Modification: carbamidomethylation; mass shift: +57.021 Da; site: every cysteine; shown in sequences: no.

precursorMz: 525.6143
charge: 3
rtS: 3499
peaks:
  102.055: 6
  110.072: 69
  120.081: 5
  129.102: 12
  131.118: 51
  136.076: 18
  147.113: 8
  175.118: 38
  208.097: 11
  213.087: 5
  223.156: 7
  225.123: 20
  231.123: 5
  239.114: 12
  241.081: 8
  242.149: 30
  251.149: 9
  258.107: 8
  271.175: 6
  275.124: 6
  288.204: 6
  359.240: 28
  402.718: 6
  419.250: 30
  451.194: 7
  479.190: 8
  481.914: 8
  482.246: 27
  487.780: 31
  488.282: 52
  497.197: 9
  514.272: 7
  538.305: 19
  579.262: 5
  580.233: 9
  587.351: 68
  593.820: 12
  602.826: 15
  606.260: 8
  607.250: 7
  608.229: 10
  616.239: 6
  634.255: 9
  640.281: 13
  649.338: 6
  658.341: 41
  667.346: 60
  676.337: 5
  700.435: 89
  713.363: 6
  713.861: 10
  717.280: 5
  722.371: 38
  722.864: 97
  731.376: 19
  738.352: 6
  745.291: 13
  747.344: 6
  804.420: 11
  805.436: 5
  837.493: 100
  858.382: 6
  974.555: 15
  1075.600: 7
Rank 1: IQEETHHLVEAIR (confidence 99%)
PTMs: none
Precursor mass error: -0.1 ppm
Cleavages seen: 12 of 12
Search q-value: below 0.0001
Protein match: Cytochrome P450 2J5 (Cyp2j5, O54749)
Species: Mus musculus
Order not fixed by the main ion series: none
Assigned peaks: 175.118: y1, 288.204: y2, 359.240: y3, 488.282: y4, 587.351: y5, 700.435: y6, 837.493: y7, 419.250: y7++, 974.555: y8, 487.780: y8++, 1075.600: y9, 538.305: y9++, 602.826: y10++, 667.346: y11++, 731.376: y12++, 242.149: b2, 271.175: y2-NH3, 593.820: y10-H2O++, 658.341: y11-H2O++, 722.371: y12-H2O++, 722.864: y12-NH3++, 225.123: b2-NH3, 223.156: int(HL-CO), 239.114: int(TH), 251.149: int(HL), 258.107: int(QE), 275.124: int(HH), 497.197: int(EETH), 102.055: imm E, 110.072: imm H

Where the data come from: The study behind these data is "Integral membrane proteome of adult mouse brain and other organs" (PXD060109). This one is from Mus musculus. Conditions of this sample: genotype: wild type; material: kidney; extract: integral membrane fraction (carbonate-extracted); time: adult. Digest: trypsin.